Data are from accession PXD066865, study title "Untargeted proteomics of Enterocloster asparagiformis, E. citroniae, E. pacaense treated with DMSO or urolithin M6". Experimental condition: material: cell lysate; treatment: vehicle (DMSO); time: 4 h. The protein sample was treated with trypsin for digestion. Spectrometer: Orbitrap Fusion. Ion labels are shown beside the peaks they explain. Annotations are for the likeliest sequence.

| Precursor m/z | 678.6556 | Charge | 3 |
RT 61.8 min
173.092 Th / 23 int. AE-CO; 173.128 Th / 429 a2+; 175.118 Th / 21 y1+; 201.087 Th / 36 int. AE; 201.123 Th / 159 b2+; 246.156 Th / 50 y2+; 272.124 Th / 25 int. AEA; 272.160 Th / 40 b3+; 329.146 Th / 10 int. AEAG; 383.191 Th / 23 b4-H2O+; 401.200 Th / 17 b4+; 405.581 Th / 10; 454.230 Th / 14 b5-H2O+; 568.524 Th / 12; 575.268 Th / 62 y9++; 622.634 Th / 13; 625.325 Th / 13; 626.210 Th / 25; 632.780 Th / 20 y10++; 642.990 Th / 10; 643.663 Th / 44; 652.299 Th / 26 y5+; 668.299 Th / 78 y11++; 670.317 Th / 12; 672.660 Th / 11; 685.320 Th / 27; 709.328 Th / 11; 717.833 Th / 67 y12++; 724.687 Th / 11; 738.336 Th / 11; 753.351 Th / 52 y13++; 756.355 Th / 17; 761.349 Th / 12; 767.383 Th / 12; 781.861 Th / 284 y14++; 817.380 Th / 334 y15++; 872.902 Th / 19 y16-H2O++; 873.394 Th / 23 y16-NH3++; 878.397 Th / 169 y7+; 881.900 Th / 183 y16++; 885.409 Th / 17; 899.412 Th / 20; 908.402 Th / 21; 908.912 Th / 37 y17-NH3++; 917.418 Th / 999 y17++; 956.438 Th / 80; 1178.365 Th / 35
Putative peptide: TVAEAGAVADRDPENYEAR, probability 99%
Matched intensity: 88%; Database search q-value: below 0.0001; From protein: Alcohol dehydrogenase, iron-dependent (CLOSTASPAR_01344, C0CWH8); Organism: [Clostridium] asparagiforme; Neutral mass: 2032.945 Da; Order not fixed by the main ion series: T1-V2, R11-D12, P13-E14, N15-E17